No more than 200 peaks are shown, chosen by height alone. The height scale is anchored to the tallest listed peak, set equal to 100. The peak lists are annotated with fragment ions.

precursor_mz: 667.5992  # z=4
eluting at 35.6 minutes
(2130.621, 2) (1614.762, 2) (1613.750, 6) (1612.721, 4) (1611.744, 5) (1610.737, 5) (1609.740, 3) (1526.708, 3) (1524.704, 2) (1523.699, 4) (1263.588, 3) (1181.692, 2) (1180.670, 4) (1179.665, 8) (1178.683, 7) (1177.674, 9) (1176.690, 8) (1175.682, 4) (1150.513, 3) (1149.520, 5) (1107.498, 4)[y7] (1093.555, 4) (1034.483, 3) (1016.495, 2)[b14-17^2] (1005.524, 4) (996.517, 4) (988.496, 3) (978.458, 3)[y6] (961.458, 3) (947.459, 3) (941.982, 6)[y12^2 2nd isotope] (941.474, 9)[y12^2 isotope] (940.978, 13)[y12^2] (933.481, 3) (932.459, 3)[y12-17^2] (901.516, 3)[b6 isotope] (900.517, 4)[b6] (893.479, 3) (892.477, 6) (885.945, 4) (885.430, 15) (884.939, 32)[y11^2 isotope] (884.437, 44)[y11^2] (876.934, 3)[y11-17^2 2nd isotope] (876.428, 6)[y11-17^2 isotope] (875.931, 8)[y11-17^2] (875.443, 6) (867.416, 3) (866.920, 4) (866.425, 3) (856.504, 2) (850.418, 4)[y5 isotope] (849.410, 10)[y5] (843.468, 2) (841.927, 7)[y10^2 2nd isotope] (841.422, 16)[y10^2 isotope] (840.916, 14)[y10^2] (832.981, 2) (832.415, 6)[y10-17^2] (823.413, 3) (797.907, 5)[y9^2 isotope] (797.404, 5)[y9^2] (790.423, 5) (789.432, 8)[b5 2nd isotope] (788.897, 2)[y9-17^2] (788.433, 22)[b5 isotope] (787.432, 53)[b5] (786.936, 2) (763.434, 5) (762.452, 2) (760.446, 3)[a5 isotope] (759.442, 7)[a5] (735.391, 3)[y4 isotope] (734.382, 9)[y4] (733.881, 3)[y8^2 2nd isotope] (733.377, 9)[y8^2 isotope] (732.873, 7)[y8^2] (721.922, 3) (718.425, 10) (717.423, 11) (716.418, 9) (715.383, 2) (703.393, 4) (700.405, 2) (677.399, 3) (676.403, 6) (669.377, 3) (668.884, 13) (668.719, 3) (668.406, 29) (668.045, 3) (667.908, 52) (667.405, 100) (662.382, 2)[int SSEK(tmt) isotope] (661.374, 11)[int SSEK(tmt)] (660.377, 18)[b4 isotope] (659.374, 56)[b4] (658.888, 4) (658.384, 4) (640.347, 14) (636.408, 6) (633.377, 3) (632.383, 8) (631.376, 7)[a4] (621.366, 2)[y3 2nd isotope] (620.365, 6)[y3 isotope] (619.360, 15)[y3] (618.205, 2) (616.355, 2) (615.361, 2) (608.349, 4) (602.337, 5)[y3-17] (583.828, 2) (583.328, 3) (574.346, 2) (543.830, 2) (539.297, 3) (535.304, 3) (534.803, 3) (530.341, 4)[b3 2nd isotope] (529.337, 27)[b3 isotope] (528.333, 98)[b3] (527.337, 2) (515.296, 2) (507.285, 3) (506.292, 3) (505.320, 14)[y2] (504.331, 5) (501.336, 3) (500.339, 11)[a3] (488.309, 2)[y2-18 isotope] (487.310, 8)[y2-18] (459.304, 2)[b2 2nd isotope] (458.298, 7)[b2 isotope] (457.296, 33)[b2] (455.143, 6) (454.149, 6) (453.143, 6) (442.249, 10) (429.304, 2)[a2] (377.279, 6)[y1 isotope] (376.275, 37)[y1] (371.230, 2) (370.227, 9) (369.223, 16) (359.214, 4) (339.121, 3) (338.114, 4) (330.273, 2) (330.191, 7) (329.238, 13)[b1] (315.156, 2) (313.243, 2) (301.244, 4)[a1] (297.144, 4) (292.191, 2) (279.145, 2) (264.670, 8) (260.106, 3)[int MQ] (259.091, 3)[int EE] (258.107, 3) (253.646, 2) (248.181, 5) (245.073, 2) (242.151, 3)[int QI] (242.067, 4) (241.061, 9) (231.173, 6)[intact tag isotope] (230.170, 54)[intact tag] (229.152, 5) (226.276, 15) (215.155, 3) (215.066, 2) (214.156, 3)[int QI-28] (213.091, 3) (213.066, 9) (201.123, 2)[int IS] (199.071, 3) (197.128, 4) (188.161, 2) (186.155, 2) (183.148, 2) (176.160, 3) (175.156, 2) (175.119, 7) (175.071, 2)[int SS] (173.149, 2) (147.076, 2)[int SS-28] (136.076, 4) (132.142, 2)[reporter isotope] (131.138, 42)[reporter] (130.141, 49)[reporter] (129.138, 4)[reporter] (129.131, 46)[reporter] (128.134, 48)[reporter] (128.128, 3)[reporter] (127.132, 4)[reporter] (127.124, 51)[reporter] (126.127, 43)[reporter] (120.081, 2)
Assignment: (tmt)-VQAMQISSEK(tmt)EEDDNEK(tmt)
Confidence: very high, 99%
Modifications: a TMT 6/10/11-plex tag on the N-terminus, a TMT 6/10/11-plex tag on K10 and a TMT 6/10/11-plex tag on K17 | Formula: C103[13C]12H190N25[15N]3O41S | Theoretical neutral mass: 2666.3678 Da | Error: -0.0 ppm | Cleavages seen: 16 of 16 | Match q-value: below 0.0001 | Protein: Protein CDV3 homolog (CDV3, Q9UKY7) | Organism: Homo sapiens | Measured neutral mass: 2666.368 Da | Order taken from the database: none

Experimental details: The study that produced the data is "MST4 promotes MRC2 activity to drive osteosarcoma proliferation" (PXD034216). Organism(s): Homo sapiens. The sample: strain: SaOS-2; material: osteosarcoma cells; tmt mix: MST4 overexpression and empty vector control, three replicates each. The peptides come from proteins digested with trypsin. MS2 spectra: HCD, acquired on Orbitrap Fusion.